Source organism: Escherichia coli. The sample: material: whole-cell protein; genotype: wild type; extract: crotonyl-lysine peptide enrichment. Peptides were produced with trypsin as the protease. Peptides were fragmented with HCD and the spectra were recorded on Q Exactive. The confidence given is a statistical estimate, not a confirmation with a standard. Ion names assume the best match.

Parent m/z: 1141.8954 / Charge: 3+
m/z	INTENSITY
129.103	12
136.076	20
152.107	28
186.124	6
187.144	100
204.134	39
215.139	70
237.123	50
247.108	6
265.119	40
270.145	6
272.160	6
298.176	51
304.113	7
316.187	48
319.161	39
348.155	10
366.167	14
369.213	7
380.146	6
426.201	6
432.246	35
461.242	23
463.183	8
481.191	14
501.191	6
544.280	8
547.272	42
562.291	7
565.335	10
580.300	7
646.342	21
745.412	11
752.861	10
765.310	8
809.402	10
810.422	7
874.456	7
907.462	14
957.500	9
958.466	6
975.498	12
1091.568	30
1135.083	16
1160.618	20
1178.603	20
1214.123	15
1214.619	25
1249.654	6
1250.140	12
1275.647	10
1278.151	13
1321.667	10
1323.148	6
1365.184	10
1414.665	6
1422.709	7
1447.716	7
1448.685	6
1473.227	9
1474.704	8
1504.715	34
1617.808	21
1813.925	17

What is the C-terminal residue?
Lysine, i.e. K.

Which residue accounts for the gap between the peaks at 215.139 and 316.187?
The gap comes to 101.048. The residue that fits is threonine (T), residue mass 101.048.

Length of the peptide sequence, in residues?
Length: 34 residues.

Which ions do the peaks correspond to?
187.14 → a2
215.14 → b2
298.18 → b3-H2O
237.12 → int(TY-CO)
316.19 → b3
547.27 → y5
265.12 → int(TY)
204.13 → y2
319.16 → y3
432.25 → y4
1504.72 → y15
1091.57 → y21++
1214.62 → y24++ isotope
461.24 → b4-H2O
646.34 → y6
1617.81 → y16
136.08 → imm Y
1160.62 → y11
1178.60 → y23++
1813.93 → y17
1135.08 → y22++
1214.12 → y24++
481.19 → int(TYTD)
907.46 → y17++
366.17 → int(TYT)
1278.15 → y26++
975.50 → y9
129.10 → y1-H2O
745.41 → y7
348.16 → int(TYT-H2O)
1321.67 → y27++
1275.65 → y12
1365.18 → y28++
752.86 → y15++
565.34 → int(PTAVK[+68.0262])
809.40 → y16++
1473.23 → y30++
957.50 → y9-H2O
369.21 → int(PTAV)
874.46 → y8
580.30 → b5
304.11 → int(TDS)
1422.71 → y29++
562.29 → b5-H2O
247.11 → int(TY-H2O)
958.47 → y9-NH3
380.15 → int(YTD)
270.15 → int(PTA)
186.12 → y2-H2O
272.16 → int(TAV)

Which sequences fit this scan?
{"TITYTDSSGAASSPTAVK[+68.0262]LGGDDGKTEVVDIDGK": "99%"}